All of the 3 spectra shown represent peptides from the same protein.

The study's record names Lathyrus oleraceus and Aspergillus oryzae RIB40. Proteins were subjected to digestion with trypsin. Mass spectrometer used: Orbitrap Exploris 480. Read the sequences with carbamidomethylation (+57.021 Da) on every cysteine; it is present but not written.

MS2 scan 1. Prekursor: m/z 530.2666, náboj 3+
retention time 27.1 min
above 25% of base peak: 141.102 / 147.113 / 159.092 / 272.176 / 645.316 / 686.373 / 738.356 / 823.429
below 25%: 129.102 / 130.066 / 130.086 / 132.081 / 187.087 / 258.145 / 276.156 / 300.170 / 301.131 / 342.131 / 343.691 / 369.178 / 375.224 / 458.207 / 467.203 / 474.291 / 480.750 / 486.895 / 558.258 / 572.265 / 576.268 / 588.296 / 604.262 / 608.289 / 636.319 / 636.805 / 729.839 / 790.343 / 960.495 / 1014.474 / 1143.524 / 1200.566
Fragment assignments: {"y1 +K": 147.113, "y2 +E": 276.156, "y3 +V": 375.224, "y4 +V": 474.291, "y6 +PD": 686.373, "y6^2+": 343.691, "y7 +H": 823.429, "y8 +H": 960.495, "y8^2+": 480.750, "y10^2+ +SQ": 588.296, "y11^2+ +N": 645.316, "y12^2+ +W": 738.356, "b2 +LW": 300.170, "b9^2+": 558.258, "y1-H2O": 129.102, "y1-NH3": 130.086, "y2-H2O": 258.145, "y2-NH3^2+": 130.066, "y11-H2O^2+": 636.319, "y11-NH3^2+": 636.805, "y12-NH3^2+": 729.839, "a2": 272.176, "internal-WN": 301.131, "internal-NSQH": 467.203, "immonium W": 159.092}
Sequence: LWNSQHHPDVVEK
Match confidence: confident

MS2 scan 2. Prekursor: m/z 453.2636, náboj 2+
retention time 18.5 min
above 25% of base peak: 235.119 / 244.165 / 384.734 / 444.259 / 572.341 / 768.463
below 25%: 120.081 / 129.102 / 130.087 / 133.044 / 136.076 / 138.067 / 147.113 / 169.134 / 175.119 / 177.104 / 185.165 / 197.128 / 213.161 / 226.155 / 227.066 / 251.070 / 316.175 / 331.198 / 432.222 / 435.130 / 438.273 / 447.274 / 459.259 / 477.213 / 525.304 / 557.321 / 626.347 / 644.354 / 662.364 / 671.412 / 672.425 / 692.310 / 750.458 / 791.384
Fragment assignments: {"y1 +K": 147.113, "y2 +P": 244.165, "y3 +S": 331.198, "y4 +Q": 459.259, "y5 +L": 572.341, "y6 +V": 671.412, "y7 +P": 768.463, "y7^2+": 384.734, "b2 +HP": 235.119, "b4 +VL": 447.274, "b6 +QS": 662.364, "y1-H2O": 129.102, "y1-NH3": 130.087, "y2-H2O": 226.155, "y7-H2O": 750.458, "b3-H2O": 316.175, "b5-H2O": 557.321, "b6-H2O": 644.354, "prec-H2O^2+": 444.259, "internal-PV-CO": 169.134, "internal-VL-CO": 185.165, "internal-PV": 197.128, "internal-VL": 213.161, "internal-PVLQ": 438.273, "internal-PVLQS": 525.304}
Sequence: HPVLQSPK
Match confidence: confident

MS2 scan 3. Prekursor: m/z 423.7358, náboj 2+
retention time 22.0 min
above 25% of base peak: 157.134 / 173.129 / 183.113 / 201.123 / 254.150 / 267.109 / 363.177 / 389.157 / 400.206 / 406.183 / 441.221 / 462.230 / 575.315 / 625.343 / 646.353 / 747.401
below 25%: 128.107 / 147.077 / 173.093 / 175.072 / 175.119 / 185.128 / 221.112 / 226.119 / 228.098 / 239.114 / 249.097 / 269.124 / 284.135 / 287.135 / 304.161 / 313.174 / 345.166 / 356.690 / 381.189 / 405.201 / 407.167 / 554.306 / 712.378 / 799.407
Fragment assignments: {"y1 +R": 175.119, "y2 +E": 304.161, "y4 +GT": 462.230, "y5 +L": 575.315, "y6 +A": 646.353, "y7 +T": 747.401, "b2 +VT": 201.123, "y2-NH3": 287.135, "b2-H2O": 183.113, "b3-H2O": 254.150, "a2": 173.129}
Sequence: VTALGTER
Match confidence: confident

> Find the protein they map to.
D-xylose reductase [NAD(P)H] (AO090023000264, Q2UHY1, Aspergillus oryzae).

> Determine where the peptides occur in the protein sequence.
LWNSQHHPDVVEK (81-93), HPVLQSPK (193-200), VTALGTER (293-300).

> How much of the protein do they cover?
The coverage comes to 29 of 332 residues, or 9%.